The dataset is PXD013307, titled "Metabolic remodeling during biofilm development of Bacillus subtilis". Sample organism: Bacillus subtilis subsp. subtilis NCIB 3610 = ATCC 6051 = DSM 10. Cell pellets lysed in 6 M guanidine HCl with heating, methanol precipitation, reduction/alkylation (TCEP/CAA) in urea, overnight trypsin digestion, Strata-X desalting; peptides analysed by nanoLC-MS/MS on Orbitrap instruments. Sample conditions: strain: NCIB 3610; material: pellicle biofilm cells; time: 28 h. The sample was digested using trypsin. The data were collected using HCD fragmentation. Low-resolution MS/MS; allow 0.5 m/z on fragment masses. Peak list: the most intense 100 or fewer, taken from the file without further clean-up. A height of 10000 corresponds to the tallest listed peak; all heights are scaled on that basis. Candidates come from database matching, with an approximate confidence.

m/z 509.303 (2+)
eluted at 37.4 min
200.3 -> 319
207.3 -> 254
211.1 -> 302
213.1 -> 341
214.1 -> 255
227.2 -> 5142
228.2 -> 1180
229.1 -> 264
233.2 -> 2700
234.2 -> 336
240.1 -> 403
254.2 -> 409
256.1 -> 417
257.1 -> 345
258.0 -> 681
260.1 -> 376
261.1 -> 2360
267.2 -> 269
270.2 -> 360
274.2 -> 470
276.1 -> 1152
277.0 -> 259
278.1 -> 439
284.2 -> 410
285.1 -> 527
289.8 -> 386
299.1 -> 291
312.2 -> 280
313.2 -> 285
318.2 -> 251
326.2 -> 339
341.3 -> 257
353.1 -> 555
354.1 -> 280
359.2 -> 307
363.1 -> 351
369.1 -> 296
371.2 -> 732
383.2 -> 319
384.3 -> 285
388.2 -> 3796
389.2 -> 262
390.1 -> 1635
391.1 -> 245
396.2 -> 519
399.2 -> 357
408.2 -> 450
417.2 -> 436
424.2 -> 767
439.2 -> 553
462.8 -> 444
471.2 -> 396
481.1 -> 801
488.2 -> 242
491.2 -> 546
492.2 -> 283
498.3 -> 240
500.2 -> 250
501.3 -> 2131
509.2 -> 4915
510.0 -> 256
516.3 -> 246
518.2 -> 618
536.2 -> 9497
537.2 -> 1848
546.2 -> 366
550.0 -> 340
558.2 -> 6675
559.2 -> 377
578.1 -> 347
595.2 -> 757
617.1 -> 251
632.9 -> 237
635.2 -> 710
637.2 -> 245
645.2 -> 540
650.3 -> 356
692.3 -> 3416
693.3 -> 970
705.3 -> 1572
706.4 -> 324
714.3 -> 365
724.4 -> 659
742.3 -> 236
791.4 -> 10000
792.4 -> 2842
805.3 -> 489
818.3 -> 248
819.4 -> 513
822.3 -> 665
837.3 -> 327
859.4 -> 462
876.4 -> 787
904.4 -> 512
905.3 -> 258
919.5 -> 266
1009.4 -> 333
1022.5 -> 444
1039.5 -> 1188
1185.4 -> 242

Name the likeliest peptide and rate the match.
LIVGVPYEK
Match probability: 0.99
Also possible: none found

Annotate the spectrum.
y2 = 276.1; y3 = 439.2; y4 = 536.2; y5 = 635.2; y6 = 692.3; y7 = 791.4; y8 = 904.4; b2 = 227.2; b3 = 326.2; b4 = 383.2; b7 = 742.3; y2-18 = 258.0; y4-18 = 518.2; b7-18 = 724.4; p-17^2 = 501.3; y4+i = 537.2; y6+i = 693.3; y7+i = 792.4; y8+i = 905.3

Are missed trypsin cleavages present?
Zero.

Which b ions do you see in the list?
b2, b3, b4 and b7.